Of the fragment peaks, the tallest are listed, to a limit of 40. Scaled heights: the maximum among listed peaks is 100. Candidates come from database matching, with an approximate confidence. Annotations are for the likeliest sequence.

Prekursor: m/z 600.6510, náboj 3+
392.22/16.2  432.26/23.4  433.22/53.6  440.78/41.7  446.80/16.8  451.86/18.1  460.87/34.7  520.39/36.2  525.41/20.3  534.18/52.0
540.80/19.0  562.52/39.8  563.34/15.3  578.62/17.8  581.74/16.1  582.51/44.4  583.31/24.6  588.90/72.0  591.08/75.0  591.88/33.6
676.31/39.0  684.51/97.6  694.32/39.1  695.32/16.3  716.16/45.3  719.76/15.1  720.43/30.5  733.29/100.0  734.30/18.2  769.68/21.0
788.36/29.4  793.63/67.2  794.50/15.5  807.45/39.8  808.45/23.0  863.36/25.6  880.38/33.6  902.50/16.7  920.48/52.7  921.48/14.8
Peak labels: 733.29 y7; 684.51 b13^2; 433.22 y4; 920.48 b9; 534.18 b10^2 or y15^3; 440.78 y8^2; 807.45 b8; 676.31 y6; 460.87 b9^2; 880.38 y8; 720.43 b7; 863.36 y8-17; 808.45 b8 iso1; 525.41 b10-18^2; 540.80 y10^2; 734.30 y7 iso1; 451.86 b9-18^2; 902.50 b9-18; 921.48 b9 iso1
Match: VTGHILVSLFGNEGNSR (very high, 99%)
PTMs: none; Formula: C78H126N24O25; Precursor error: -0.8 ppm; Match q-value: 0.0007; Measured neutral mass: 1798.931 Da; Stretches of unproven order: V1-V7, N12-E13, G14-R17

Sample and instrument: The proteins underwent trypsin digestion. Mass spectrometer: LTQ Orbitrap Velos. Fragmentation method: CID. Fragment masses are of low resolution, good to about 0.5 m/z.